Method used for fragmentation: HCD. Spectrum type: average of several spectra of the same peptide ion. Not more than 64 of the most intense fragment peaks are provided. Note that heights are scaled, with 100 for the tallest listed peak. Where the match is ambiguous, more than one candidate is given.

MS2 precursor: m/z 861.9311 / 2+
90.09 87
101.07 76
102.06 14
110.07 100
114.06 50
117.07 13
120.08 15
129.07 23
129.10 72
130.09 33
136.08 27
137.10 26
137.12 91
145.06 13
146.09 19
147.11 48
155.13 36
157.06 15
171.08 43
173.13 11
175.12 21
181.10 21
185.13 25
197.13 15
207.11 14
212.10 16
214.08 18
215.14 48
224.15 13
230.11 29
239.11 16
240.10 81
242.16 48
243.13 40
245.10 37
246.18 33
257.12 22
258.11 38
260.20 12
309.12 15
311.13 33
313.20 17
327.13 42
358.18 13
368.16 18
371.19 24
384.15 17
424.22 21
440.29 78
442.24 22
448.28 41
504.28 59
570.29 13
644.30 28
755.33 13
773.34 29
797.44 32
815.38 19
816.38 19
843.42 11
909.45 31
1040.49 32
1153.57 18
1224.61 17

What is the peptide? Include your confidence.
LEQQALMK[+8.0142]ESDEASK[+8.0142]
Certainty: 0.99
Runners-up: none close

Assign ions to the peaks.
101.07: imm. Q, 102.06: imm. E, 137.12: y1-H2O, 155.13: y1, 215.14: a2, 224.15: y2-H2O, 242.16: y2, 243.13: b2, 313.20: y3, 371.19: b3, 424.22: y4-H2O, 442.24: y4, 570.29: b5, 644.30: y6, 755.33: y7-H2O, 773.34: y7, 909.45: y8, 1040.49: y9, 1153.57: y10, 1224.61: y11

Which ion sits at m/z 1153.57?
The annotation at m/z 1153.57 is y10, which stands for the last 10 residues (LMKESDEASK), charge 1+.

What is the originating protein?
Chaperone protein ClpB (clpB, P63284), residues 424 to 438.